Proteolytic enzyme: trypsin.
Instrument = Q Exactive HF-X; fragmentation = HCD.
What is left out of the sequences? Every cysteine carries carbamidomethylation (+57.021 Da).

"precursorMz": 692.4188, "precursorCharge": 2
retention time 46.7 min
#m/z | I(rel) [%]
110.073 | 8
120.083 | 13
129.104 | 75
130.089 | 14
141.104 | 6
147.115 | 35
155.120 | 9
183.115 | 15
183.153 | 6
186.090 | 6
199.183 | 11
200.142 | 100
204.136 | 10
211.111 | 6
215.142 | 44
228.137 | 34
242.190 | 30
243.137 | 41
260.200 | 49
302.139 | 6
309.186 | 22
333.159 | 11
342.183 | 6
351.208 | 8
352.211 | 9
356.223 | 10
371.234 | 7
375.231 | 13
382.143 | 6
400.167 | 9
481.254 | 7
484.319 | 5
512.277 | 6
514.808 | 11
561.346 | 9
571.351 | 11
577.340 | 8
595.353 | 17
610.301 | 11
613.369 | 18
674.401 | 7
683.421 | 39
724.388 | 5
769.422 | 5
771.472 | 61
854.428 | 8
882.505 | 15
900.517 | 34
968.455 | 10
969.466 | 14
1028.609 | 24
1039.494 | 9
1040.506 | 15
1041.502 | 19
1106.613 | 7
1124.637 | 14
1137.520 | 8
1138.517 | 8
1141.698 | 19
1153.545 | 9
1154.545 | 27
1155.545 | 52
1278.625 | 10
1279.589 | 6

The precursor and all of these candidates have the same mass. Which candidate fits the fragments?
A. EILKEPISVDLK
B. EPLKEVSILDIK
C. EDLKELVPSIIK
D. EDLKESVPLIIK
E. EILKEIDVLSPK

A.

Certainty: 99%
Assigned peaks: y1-H2O = 129.104, y1-NH3 = 130.089, y1 = 147.115, a2 = 215.142, y2-H2O = 242.190, b2 = 243.137, y2 = 260.200, internal SVD = 302.139, b3 = 356.223, internal LKE = 371.234, y3 = 375.231, b4 = 484.319, internal PISVD = 512.277, y9++ = 514.808, y10++ = 571.351, b5-H2O = 595.353, b5 = 613.369, y7 = 771.472, y8-H2O = 882.505, y8 = 900.517, y9 = 1028.609, b10 = 1124.637, y10 = 1141.698